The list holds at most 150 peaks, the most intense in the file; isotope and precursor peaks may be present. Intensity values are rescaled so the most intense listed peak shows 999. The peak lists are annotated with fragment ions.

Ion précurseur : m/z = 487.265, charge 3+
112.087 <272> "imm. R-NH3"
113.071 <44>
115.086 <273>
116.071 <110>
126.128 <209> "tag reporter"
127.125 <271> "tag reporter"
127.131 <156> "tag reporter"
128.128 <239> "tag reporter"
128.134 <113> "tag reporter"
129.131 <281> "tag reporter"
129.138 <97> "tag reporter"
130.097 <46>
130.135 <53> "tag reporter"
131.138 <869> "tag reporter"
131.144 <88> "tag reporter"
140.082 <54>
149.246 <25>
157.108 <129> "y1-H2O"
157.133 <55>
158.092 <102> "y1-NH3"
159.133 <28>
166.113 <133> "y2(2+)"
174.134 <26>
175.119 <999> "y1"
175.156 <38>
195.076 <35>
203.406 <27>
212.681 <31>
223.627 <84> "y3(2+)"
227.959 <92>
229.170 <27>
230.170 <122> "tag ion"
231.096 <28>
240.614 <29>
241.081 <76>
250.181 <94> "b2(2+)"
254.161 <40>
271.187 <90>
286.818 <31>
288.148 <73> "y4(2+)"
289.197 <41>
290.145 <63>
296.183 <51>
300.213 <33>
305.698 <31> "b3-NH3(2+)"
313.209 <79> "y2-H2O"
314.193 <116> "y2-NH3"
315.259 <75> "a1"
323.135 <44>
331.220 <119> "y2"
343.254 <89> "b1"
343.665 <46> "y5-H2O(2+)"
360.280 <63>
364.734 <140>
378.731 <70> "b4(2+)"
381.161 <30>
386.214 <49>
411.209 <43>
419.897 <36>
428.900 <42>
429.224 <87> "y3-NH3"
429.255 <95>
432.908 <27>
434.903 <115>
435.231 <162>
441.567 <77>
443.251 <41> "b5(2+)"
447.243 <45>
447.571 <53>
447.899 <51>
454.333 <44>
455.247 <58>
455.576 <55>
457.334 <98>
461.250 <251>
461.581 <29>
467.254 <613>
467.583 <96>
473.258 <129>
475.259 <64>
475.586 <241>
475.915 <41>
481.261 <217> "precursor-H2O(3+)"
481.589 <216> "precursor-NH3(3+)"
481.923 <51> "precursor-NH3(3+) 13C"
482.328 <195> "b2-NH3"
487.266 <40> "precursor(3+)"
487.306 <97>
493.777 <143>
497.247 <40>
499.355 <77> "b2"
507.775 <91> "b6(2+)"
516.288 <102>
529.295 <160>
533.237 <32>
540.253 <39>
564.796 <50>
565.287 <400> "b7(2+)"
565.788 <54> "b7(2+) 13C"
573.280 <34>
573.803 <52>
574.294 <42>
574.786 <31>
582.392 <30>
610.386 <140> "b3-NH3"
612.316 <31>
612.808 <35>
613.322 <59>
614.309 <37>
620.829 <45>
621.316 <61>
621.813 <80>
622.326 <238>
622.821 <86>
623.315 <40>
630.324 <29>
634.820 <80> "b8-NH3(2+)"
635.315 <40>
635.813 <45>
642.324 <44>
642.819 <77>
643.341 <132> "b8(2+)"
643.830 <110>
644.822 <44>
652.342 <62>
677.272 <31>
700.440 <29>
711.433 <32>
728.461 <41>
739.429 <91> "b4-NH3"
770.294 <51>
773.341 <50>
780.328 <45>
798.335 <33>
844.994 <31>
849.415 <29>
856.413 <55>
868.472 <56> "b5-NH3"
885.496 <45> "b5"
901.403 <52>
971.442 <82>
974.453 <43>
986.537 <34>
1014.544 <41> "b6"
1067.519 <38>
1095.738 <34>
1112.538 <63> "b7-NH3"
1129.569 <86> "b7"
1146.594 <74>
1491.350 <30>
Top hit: (tmt)-LRQEEEDRR, almost certain
Molecular formula: C56[13C]4H103N20[15N]O21
Theoretical neutral mass: 1458.7742 Da
Matched intensity: 51%
Cleavages seen: 7 of 8
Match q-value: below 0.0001
Source protein: Myosin heavy chain 95F (jar, Q01989)
Observed mass: 1458.773 Da

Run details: The sample is from Drosophila melanogaster. Recorded for this sample: material: embryos; time: 18-24 h after egg laying; extract: anti-HA immunoprecipitation; mixed conditions: BRWD3-HA IP and Oregon-R control IP, 3 replicates each. Protease for the digest: trypsin. Spectra were acquired by HCD fragmentation; the instrument was Orbitrap Fusion.